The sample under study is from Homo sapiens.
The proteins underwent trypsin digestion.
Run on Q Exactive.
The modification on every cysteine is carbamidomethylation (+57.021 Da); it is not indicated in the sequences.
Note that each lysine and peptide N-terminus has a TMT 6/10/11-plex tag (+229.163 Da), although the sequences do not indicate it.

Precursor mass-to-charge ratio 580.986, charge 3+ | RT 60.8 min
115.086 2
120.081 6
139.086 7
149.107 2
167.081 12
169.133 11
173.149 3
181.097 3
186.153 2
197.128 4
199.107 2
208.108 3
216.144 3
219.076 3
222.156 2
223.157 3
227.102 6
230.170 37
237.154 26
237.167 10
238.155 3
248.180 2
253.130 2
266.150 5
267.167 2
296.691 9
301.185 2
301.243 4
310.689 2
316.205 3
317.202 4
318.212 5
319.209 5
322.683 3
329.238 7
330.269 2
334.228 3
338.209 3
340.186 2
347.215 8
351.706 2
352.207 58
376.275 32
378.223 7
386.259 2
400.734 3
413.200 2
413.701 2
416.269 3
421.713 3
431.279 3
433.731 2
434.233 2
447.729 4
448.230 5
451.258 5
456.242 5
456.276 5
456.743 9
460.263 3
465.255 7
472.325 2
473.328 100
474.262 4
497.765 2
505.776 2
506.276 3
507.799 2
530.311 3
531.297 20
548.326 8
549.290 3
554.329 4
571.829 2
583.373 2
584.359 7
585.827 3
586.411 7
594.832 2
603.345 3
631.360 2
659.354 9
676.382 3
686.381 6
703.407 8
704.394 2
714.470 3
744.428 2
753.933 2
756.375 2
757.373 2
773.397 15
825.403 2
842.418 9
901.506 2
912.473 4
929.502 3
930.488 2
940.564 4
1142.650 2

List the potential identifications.
SRFT[Phospho]PELQPK
Estimated confidence: 0.99

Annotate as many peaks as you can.
376.28 [y1+ +K], 473.33 [y2+ +P], 237.17 [y2++], 714.47 [y4+ +LQ], 940.56 [y6+ +PE], 317.20 [b1+ +S], 237.15 [b2++ +R], 310.69 [b3++ +F], 583.37 [y3-H2O+], 584.36 [y3-NH3+], 456.28 [b2-NH3+], 603.35 [b3-NH3+], 703.41 [b4-H3PO4+], 352.21 [b4-H3PO4++], 400.73 [b5-H3PO4++], 929.50 [b6-H3PO4+], 465.26 [b6-H3PO4++], 585.83 [b8-H3PO4++], 548.33 [p-H3PO4+++], 199.11 [internal PE-CO], 227.10 [internal PE], 340.19 [internal PEL], 120.08 [Imm-F], 230.17 [cleaved tag]

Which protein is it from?
Mediator of DNA damage checkpoint protein 1 (MDC1, Q14676), residues 1797 to 1806.